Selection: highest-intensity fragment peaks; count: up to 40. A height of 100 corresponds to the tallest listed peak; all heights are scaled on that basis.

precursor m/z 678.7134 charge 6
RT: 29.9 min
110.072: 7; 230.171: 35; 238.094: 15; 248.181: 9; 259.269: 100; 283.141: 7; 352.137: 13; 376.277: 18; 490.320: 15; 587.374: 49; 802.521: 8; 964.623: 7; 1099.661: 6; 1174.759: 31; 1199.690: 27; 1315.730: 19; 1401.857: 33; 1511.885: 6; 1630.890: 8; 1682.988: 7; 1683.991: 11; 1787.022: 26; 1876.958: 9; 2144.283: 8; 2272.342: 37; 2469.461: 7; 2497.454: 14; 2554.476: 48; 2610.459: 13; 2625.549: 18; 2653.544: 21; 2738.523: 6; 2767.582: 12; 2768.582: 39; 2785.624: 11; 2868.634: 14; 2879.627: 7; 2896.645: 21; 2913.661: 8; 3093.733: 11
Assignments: 376.277 (y1 +K[TMT6plex]), 490.320 (y2 +N), 587.374 (y3 +P), 802.521 (b3 +[TMT6plex]-SQK[TMT6plex]), 1099.661 (b6 +PAE), 1315.730 (b8 +TN[Deamidated]), 1787.022 (b10 +K[TMT6plex]N), 2144.283 (b11 +K[TMT6plex]), 2272.342 (b12 +Q), 2497.454 (b14 +PQ), 2554.476 (b15 +G), 2653.544 (b16 +V), 2767.582 (b17 +N), 3093.733 (b20-NH3), 2469.461 (a14), 2625.549 (a16), 283.141 (int(PQG)), 230.171 (cleaved tag)
Rank 1: [TMT6plex]-SQK[TMT6plex]PAETN[Deamidated]K[TMT6plex]NK[TMT6plex]QPQGVNQQSAGNQPNK[TMT6plex]
Est. probability: 75%
Next best: [TMT6plex]-SQK[TMT6plex]PAETNK[TMT6plex]N[Deamidated]K[TMT6plex]QPQGVNQQSAGNQPNK[TMT6plex] [20%]
Protein's organism: Bacillus subtilis

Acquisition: The sample is from Bacillus subtilis PY79. Recorded for this sample: strain: PY79; material: mature spores; extract: high pH reversed-phase peptide fraction; fraction: 5. Digestion: trypsin. Recorded on Orbitrap Fusion.